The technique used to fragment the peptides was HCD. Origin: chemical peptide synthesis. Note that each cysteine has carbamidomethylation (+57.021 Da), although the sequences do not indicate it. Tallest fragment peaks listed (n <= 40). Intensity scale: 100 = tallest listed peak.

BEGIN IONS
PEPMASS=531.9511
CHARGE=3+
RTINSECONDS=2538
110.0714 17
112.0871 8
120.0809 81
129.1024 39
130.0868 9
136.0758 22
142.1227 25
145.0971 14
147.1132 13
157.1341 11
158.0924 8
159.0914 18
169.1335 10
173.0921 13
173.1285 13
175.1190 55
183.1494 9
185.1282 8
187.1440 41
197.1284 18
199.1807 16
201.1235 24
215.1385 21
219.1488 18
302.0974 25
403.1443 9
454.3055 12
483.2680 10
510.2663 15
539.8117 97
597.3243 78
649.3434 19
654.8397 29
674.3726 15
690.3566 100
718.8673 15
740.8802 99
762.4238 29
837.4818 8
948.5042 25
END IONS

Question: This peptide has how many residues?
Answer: 13 amino acid residues.

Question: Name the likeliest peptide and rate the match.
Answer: ITADDLWIRTYAR 99%

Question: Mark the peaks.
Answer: 175.1190 [y1 +R] | 510.2663 [y4 +TYA] | 483.2680 [y7(2+) +WIR] | 539.8117 [y8(2+) +L] | 597.3243 [y9(2+) +D] | 654.8397 [y10(2+) +D] | 690.3566 [y11(2+) +A] | 740.8802 [y12(2+) +T] | 215.1385 [b2 +IT] | 158.0924 [y1-NH3] | 649.3434 [y5-NH3] | 762.4238 [y6-NH3] | 948.5042 [y7-NH3] | 197.1284 [b2-H2O] | 187.1440 [a2] | 145.0971 [int(TA-CO)] | 173.0921 [int(TA)] | 302.0974 [int(ADD)] | 403.1443 [int(TADD)] | 112.0871 [imm. R-NH3] | 136.0758 [imm. Y] | 159.0914 [imm. W]

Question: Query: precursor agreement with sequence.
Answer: The expected m/z is 531.9510, making the error +0.2 ppm.

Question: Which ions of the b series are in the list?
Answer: b2.